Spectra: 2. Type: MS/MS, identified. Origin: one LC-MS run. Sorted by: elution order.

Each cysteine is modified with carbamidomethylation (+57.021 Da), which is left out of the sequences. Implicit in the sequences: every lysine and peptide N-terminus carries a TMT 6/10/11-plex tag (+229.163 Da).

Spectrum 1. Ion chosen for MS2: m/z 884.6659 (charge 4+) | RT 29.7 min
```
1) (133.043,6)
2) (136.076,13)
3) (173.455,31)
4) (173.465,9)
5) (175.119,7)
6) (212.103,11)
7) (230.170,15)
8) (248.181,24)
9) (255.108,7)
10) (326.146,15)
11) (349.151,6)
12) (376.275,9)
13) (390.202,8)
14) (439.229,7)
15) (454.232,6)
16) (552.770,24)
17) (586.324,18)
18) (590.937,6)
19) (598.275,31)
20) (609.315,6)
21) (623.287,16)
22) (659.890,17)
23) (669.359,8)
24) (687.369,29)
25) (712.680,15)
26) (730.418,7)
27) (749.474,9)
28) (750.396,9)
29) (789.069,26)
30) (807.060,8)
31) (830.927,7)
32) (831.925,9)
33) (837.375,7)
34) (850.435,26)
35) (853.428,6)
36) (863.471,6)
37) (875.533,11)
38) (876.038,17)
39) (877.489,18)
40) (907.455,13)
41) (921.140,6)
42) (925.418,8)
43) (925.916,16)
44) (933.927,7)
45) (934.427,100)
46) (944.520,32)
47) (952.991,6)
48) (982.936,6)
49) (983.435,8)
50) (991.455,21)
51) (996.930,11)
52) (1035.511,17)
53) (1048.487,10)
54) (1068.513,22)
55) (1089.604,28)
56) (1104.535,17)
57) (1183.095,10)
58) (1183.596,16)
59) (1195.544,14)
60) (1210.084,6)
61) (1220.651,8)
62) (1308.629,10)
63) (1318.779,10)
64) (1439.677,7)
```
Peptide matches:
- CPVTYGQCLMLNPPNFCEMDGQCKR selected as M+2 (85%)
- CPVTYGQCLMLN(deam)PPNFCEMDGQCKR selected as M+1 (10%)
Molecular formula: C143[13C]8H239N39[15N]2O44S6
Theoretical neutral mass: 3532.6258 Da
Species: Homo sapiens
Peak labels (top candidate): 175.119 y1, 877.489 y5, 837.375 y11++, 590.937 y12+++, 934.427 y13++, 623.287 y13+++, 991.455 y14++, 390.202 b1, 586.324 b3, 687.369 b4, 850.435 b5, 907.455 b6, 1035.511 b7, 1195.544 b8, 1308.629 b9, 1439.677 b10, 925.418 y13-H2O++, 925.916 y13-NH3++, 982.936 y14-NH3++, 669.359 b4-H2O, 212.103 internal NP, 349.151 internal YGQ, 133.043 imm C(cam), 136.076 imm Y, 230.170 intact tag, 983.435 y14-NH3++ iso1

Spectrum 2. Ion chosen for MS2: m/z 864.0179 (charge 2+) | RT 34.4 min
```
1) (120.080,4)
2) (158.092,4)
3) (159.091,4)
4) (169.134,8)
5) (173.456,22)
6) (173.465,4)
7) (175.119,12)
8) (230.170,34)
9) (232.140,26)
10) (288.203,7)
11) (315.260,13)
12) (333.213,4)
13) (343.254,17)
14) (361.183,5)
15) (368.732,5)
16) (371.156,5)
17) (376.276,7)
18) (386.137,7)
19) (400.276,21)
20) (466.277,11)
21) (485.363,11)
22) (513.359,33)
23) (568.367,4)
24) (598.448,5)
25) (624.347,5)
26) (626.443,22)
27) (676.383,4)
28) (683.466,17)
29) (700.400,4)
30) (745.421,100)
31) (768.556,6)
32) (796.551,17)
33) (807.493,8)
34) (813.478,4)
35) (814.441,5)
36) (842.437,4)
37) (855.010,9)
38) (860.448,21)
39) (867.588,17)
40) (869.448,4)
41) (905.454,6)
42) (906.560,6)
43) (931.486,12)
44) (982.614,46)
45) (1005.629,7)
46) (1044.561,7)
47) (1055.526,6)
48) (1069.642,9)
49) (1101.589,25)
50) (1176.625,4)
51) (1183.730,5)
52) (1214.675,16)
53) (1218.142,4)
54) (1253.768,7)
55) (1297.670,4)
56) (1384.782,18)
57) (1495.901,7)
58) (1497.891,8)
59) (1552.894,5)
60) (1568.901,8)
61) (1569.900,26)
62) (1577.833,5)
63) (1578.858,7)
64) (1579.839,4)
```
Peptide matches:
- LGLLGLAN(deam)SLAIEGR (99%)
Molecular formula: C74[13C]4H136N19[15N]O23
Theoretical neutral mass: 1726.0192 Da
Species: Homo sapiens
Peak labels: 175.119 y1, 232.140 y2, 361.183 y3, 745.421 y7, 860.448 y8, 931.486 y9, 1044.561 y10, 1101.589 y11, 1214.675 y12, 1384.782 y14, 343.254 b1, 400.276 b2, 513.359 b3, 626.443 b4, 683.466 b5, 796.551 b6, 867.588 b7, 982.614 b8, 1069.642 b9, 1253.768 b11, 1495.901 b13, 158.092 y1-NH3, 842.437 y8-H2O, 315.260 a1, 485.363 a3, 598.448 a4, 768.556 a6, 855.010 precursor-H2O++, 230.170 intact tag

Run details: Organism of origin: Homo sapiens. Sample details: material: sperm from semen; clinical group: normal. Peptides were generated by digestion with trypsin. Instrument and fragmentation method: Orbitrap Fusion, HCD.